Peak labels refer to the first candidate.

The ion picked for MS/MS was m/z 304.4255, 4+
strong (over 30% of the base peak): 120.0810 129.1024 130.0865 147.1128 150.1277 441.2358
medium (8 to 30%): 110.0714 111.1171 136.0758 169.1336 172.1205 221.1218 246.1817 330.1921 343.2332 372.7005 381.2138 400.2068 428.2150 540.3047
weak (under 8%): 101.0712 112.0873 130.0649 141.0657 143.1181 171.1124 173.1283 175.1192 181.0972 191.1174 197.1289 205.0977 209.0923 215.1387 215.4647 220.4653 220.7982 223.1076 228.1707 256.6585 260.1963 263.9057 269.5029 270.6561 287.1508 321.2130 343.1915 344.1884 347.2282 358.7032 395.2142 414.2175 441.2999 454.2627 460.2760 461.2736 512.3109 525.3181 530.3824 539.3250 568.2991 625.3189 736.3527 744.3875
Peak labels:
m/z 147.1128: y1
m/z 246.1817: y2
m/z 343.2332: y3
m/z 172.1205: y3(2+)
m/z 441.2358: b3
m/z 221.1218: b3(2+)
m/z 540.3047: b4
m/z 270.6561: b4(2+)
m/z 344.1884: b5(2+)
m/z 744.3875: b6
m/z 372.7005: b6(2+)
m/z 129.1024: y1-H2O
m/z 130.0865: y1-NH3
m/z 228.1707: y2-H2O
m/z 454.2627: y4-NH3
m/z 287.1508: b2-NH3
m/z 428.2150: b7-NH3(2+)
m/z 512.3109: a4
m/z 169.1336: internal-PV-CO
m/z 197.1289: internal-PV
m/z 205.0977: internal-FG
m/z 101.0712: immonium Q
m/z 110.0714: immonium H
m/z 112.0873: immonium R-NH3
m/z 120.0810: immonium F
Call: FRHVFGQPVK
How sure: almost certain, 99%
Modified residues: none
Calculated mass: 1213.6720 Da
Bonds covered: 7 of 9
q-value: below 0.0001
Protein: Coronin-1B (Coro1b, Q9WUM3)
Observed mass: 1213.673 Da

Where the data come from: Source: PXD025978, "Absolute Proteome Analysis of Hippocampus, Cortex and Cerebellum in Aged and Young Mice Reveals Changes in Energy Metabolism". The sample is from Mus musculus. Sample details: strain: C57BL/10J; extract: SDS lysate, MED FASP LysC and trypsin digest. The digestion used trypsin. The instrument was Q Exactive HF, and the fragmentation method was HCD.